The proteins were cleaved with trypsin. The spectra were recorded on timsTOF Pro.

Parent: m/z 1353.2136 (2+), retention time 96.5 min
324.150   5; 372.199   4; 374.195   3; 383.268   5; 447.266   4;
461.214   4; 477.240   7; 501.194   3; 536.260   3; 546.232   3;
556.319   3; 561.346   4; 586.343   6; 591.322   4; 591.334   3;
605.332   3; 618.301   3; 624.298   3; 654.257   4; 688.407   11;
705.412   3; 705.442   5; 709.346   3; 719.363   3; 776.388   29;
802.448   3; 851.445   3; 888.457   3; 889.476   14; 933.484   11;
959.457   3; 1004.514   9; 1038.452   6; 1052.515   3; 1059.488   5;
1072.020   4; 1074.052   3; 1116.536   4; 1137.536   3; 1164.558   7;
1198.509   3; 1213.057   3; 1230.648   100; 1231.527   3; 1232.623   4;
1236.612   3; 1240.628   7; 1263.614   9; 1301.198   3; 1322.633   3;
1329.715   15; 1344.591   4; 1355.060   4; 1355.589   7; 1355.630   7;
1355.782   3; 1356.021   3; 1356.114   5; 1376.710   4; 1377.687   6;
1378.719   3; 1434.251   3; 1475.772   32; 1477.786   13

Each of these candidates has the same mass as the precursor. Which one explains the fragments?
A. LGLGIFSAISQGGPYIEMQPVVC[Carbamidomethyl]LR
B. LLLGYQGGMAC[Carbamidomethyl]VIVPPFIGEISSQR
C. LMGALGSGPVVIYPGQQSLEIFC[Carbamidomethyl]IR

B, i.e. LLLGYQGGMAC[Carbamidomethyl]VIVPPFIGEISSQR. b and y ions matched: 1 for A, 15 for B and 0 for C.

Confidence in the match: 99%
Peak labels:
| m/z | ion |
|---|---|
| 372.20 | y3-H2O |
| 477.24 | y4 |
| 688.41 | b6 |
| 719.36 | y6 |
| 776.39 | y7 |
| 802.45 | b8 |
| 851.45 | y15 2+ |
| 889.48 | y8 |
| 933.48 | b9 |
| 1004.51 | b10 |
| 1164.56 | b11 |
| 1230.65 | y11 |
| 1263.61 | b12 |
| 1329.72 | y12 |
| 1376.71 | b13 |
| 1475.77 | b14 |